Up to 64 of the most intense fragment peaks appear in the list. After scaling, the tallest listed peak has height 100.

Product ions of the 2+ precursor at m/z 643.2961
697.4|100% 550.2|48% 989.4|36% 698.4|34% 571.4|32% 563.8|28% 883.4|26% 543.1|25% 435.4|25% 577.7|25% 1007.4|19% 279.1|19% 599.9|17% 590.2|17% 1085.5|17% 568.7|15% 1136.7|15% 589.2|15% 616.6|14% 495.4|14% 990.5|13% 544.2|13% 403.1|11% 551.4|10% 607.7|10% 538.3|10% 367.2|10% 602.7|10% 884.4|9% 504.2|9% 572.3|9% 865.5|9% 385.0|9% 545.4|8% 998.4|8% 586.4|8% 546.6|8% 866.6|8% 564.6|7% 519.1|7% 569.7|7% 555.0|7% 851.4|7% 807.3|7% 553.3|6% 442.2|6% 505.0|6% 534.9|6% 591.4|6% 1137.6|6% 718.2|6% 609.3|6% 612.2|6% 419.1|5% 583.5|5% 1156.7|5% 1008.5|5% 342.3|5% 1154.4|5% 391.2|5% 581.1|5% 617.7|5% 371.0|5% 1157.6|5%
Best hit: EASDWFDRFL (0.99)
Chemical formula: C60H80N14O18
Calculated mass: 1284.5775 Da
Precursor error: +0.1 ppm
Cleavages seen: 8 of 9
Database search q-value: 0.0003
Measured neutral mass: 1284.578 Da
Order not fixed by the main ion series: E1-A2
Ions assigned: y2 at 279.1; b4 at 403.1; y3 at 435.4; y6(2+) at 442.2; b8(2+) at 504.2; y8(2+) at 543.1; y4 at 550.2; y4+i at 551.4; b9(2+) at 577.7; b5 at 589.2; y5 at 697.4; y5+i at 698.4; b6-H2O at 718.2; b7 at 851.4; y6 at 883.4; y6+i at 884.4; b8-H2O at 989.4; b8-H2O+i at 990.5; y7 at 998.4; b8 at 1007.4; b8+i at 1008.5; y8 at 1085.5; b9 at 1154.4

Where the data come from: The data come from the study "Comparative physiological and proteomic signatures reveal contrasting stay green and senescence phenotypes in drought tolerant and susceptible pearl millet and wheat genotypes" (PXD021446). The study's record names Triticum aestivum and [Pennisetum] glaucum subsp. monodii. Conditions of this sample: extract: total protein, SDS-PAGE pre-fractionated, in-gel tryptic digest. The proteins had been digested by trypsin. The fragmentation method was CID, and the measurements were made on LTQ Orbitrap Elite. Fragment tolerance: 0.5 m/z.